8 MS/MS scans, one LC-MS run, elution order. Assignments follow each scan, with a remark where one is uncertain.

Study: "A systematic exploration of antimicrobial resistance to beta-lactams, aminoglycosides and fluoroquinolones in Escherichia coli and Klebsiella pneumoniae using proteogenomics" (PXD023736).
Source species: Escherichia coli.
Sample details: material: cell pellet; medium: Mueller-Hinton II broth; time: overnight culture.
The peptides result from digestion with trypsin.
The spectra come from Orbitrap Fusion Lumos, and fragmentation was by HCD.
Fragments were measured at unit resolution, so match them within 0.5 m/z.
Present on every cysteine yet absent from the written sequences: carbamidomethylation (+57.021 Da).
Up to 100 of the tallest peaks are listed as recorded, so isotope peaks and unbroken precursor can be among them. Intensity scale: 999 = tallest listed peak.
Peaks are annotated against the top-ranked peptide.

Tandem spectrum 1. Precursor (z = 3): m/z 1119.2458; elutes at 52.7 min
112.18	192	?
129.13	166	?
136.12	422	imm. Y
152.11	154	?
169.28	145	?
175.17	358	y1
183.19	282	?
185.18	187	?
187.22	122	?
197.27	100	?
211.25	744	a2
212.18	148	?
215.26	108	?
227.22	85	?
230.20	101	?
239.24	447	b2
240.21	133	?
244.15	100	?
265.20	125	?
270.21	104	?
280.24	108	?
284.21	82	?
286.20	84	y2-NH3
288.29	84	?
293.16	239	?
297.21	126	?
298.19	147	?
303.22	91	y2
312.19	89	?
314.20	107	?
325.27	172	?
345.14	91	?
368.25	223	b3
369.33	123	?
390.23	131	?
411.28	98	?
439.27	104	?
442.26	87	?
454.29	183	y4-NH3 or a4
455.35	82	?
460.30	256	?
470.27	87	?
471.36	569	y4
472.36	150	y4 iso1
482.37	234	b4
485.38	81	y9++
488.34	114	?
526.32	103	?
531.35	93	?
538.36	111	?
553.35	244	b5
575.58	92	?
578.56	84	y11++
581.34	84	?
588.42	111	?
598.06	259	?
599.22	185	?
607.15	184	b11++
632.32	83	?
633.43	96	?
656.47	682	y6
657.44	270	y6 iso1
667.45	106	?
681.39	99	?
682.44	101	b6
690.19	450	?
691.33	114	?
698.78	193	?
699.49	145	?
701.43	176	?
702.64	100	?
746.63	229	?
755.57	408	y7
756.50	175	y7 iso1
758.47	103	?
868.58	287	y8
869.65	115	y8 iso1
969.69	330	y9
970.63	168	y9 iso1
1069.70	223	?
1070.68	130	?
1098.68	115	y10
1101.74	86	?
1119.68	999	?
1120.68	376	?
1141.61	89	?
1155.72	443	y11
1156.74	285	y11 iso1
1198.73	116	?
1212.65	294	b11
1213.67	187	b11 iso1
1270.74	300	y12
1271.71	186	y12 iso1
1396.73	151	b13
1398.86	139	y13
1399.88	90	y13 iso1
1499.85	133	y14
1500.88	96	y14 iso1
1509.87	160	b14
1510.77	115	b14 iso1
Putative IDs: {"[Delta:H(2)C(2)]-VLENAEGDRTTPSIIAYTQDGETLVGQPAKR": 0.85}
Monoisotopic mass: 3354.7056 Da | Share of listed intensity explained: 49% | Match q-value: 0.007

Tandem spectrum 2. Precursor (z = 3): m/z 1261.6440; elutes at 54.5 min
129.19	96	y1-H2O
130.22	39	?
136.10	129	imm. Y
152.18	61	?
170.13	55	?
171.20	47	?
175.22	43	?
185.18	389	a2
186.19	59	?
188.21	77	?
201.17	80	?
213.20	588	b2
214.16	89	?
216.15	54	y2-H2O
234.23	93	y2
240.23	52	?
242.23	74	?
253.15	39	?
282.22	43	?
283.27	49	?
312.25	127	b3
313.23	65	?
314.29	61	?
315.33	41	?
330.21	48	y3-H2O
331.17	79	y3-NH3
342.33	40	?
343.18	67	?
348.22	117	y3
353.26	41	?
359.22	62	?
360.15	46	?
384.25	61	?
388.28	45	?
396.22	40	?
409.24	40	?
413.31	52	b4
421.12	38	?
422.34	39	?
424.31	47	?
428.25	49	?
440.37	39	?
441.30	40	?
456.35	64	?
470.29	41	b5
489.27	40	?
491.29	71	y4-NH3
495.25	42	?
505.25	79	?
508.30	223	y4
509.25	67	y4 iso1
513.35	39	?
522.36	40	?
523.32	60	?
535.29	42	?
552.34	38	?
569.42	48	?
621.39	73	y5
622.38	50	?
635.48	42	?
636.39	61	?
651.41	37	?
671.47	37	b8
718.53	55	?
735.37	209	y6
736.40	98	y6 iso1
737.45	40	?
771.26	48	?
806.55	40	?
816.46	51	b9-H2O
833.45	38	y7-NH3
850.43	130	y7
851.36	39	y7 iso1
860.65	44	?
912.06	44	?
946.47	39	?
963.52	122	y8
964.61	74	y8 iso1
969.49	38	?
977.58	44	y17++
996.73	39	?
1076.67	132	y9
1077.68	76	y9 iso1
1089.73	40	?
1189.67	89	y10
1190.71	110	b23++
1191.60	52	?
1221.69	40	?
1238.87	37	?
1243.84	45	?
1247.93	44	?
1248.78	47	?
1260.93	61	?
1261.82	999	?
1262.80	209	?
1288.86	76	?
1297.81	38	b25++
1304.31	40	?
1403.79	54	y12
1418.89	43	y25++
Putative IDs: {"VLVTGGSGYIGSHTCVQLLQN[Deamidated]GHDVIILDNLCNSK": 0.70, "VLVTGGSGYIGSHTCVQLLQNGHDVIILDNLCNSK picked at isotope +1": 0.10}

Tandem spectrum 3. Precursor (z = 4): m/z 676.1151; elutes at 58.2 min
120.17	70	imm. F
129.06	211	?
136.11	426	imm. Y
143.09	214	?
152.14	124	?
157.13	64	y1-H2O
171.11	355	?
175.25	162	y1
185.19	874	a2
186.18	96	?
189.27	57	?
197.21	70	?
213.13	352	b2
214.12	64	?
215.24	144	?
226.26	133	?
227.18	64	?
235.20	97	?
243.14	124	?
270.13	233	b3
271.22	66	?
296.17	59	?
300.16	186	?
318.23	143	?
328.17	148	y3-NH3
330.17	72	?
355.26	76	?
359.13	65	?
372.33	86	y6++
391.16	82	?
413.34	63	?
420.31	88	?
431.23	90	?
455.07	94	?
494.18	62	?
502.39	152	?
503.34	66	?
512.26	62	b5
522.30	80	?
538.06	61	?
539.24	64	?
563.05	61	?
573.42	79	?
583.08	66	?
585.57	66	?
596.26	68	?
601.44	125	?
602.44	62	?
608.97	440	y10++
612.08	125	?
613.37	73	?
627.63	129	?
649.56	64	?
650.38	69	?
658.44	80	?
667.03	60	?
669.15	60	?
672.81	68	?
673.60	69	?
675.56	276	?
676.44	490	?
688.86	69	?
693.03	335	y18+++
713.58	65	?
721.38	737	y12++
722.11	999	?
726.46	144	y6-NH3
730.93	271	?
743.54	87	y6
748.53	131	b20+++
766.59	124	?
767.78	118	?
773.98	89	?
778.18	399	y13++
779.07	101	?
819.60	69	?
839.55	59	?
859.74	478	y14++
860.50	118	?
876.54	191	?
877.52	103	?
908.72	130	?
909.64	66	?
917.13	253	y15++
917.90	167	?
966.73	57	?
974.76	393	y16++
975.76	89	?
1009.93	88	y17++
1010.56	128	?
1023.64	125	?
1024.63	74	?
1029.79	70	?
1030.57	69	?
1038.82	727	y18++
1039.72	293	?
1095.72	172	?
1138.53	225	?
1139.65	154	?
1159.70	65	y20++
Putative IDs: {"VLGLELGADDYLPKPFNDRELVAR picked at isotope +1": 0.90}
Molecular formula: C122H194N32O37 | Monoisotopic mass: 2699.4283 Da | Share of listed intensity explained: 41%

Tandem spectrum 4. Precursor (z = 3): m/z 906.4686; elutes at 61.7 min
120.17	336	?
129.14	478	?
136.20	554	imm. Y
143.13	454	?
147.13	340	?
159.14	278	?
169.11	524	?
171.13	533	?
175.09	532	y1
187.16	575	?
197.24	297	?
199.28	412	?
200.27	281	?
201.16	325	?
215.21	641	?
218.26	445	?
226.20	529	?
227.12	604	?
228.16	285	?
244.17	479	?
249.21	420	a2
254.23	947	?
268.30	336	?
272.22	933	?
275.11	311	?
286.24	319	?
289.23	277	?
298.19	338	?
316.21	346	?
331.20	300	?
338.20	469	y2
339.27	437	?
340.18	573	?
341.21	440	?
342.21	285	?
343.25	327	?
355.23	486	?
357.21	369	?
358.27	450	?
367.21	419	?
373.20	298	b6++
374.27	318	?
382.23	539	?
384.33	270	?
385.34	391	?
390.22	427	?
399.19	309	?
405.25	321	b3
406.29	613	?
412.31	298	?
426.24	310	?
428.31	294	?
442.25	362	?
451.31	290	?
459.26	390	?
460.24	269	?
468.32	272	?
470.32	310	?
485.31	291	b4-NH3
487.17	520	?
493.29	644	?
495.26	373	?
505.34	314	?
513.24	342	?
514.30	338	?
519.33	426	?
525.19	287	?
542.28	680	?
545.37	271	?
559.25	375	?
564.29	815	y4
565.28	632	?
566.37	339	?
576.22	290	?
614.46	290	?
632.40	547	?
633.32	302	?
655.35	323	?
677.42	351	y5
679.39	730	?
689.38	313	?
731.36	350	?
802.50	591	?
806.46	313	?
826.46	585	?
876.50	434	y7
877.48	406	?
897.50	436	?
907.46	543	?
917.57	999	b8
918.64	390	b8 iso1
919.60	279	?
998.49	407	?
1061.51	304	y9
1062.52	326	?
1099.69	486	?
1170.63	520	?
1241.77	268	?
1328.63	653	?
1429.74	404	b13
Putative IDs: {"LYQPQDATTNPSLILNAAQIPEYR picked at isotope +1": 0.40, "LYQPQDATTNPSLILNAAQ[Deamidated]IPEYR": 0.30, "LYQPQDATTN[Deamidated]PSLILNAAQIPEYR": 0.05, "LYQPQDATTNPSLILN[Deamidated]AAQIPEYR": 0.05}

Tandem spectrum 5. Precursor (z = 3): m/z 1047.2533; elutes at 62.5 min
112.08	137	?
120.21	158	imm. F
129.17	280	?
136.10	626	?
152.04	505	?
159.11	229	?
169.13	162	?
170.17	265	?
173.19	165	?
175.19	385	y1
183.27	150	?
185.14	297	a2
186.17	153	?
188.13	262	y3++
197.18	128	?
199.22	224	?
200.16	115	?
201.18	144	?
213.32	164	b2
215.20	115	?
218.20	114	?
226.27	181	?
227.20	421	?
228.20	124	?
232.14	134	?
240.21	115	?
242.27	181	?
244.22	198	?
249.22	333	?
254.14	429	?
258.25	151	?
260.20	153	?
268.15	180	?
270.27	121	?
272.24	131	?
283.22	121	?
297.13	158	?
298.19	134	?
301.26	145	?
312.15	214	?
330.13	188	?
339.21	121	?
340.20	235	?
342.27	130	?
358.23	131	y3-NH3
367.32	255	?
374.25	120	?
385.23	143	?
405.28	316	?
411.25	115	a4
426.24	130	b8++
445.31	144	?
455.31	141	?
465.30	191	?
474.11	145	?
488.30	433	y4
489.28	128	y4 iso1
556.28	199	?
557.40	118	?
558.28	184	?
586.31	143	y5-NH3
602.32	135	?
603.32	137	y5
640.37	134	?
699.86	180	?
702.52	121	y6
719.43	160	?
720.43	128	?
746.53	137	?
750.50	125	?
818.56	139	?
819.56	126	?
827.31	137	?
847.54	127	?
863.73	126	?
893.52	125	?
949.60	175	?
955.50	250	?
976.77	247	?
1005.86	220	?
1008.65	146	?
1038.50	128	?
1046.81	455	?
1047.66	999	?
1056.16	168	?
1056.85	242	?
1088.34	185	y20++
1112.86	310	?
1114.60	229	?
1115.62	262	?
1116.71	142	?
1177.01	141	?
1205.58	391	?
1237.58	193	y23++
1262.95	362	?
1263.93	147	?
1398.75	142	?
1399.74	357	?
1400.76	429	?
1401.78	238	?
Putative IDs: {"VLPELNGKLTGM[Oxidation]AFRVPTPNVSVVDLTVR picked at isotope +1": 0.40}

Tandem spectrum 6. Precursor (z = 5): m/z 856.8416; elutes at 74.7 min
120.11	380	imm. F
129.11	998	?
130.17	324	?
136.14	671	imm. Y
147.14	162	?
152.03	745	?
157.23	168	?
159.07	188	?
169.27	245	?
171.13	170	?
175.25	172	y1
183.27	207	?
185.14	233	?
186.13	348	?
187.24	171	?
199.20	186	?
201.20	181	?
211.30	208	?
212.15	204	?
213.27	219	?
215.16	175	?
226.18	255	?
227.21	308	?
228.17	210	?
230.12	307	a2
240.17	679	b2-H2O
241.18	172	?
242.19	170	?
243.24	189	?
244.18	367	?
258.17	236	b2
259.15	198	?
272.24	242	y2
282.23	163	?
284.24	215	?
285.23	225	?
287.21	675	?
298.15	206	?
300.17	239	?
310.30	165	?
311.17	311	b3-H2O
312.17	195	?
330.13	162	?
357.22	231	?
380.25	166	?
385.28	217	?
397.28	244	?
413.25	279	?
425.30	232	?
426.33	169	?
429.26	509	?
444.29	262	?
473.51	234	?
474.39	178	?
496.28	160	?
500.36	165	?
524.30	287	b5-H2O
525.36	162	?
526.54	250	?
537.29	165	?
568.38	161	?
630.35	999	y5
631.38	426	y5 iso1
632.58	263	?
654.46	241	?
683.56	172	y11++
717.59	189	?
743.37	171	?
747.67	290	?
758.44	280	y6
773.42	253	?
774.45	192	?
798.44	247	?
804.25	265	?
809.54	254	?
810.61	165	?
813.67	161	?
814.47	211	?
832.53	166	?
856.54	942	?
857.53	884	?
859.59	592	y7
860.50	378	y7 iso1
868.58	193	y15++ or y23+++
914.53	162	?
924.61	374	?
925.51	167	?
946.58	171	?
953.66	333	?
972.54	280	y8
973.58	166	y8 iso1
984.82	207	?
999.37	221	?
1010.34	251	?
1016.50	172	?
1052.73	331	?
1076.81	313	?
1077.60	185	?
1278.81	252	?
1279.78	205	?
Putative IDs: {"EQANVALM[Oxidation]FLTGRDNEVDKILGLEIGADDYITKPFNPR picked at isotope +1": 0.80, "EQANVALM[Oxidation]FLTGRDN[Deamidated]EVDKILGLEIGADDYITKPFNPR": 0.05}

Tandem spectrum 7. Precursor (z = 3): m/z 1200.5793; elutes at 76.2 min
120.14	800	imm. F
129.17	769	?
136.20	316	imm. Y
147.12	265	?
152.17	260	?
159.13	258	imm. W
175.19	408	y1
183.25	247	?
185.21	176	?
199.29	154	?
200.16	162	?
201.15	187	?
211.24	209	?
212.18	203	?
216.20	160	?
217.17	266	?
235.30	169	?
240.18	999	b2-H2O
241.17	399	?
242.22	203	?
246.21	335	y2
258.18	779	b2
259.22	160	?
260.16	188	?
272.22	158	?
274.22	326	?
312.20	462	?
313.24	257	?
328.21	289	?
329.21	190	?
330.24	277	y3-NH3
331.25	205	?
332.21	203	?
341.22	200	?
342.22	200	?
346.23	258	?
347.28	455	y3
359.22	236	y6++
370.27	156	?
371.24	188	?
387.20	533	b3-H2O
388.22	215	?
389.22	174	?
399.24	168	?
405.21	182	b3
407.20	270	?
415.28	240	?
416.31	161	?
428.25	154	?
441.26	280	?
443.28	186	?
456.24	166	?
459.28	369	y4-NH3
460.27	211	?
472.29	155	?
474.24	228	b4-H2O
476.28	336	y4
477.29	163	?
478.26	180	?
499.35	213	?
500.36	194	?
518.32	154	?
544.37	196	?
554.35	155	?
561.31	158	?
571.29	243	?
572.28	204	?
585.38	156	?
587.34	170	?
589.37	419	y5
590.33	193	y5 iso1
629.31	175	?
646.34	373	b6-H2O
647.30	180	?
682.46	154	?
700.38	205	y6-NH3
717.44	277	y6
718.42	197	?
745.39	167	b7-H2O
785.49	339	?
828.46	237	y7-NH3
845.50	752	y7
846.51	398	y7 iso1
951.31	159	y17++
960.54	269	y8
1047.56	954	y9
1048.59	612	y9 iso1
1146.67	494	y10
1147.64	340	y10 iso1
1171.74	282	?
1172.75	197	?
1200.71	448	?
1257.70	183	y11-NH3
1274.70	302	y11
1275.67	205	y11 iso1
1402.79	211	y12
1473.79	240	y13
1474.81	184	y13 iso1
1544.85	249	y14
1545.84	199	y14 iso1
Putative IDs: {"EQFSDGVGYSWIDTLKEVAAQQVSDQQLETAR picked at isotope +1": 0.70, "EQFSDGVGYSWIDTLKEVAAQ[Deamidated]QVSDQQLETAR": 0.05, "EQFSDGVGYSWIDTLKEVAAQQ[Deamidated]VSDQQLETAR": 0.05}

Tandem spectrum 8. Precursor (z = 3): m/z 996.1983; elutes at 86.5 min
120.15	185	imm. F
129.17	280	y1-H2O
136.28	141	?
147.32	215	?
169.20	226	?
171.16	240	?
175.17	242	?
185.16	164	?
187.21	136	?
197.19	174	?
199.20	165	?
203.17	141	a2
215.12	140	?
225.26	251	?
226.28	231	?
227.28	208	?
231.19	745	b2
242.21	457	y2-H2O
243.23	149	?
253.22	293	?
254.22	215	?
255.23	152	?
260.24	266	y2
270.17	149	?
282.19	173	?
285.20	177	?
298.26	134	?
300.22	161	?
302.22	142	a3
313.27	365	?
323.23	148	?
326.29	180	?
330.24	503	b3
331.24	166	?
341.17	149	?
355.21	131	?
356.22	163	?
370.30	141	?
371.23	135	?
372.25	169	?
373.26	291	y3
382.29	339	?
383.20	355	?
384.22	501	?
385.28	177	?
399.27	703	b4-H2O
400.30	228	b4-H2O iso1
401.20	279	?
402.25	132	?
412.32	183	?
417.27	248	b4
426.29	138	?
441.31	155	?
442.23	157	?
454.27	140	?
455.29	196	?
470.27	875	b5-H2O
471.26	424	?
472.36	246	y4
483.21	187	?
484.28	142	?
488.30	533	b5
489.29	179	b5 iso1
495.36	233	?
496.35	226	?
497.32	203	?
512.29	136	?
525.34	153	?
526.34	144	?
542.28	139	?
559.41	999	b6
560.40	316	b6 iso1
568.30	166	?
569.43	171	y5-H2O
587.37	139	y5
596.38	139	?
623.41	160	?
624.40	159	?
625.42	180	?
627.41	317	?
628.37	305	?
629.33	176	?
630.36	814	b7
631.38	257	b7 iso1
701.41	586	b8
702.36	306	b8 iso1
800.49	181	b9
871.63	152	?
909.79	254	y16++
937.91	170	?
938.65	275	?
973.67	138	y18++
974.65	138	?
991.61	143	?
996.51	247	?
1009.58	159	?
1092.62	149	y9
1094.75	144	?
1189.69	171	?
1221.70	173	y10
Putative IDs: {"[Delta:H(2)C(2)]-FGVSAAAAVAVAAGPVEAAEEKTEFDVILK": 0.90}
Monoisotopic mass: 2985.5699 Da | Share of listed intensity explained: 43% | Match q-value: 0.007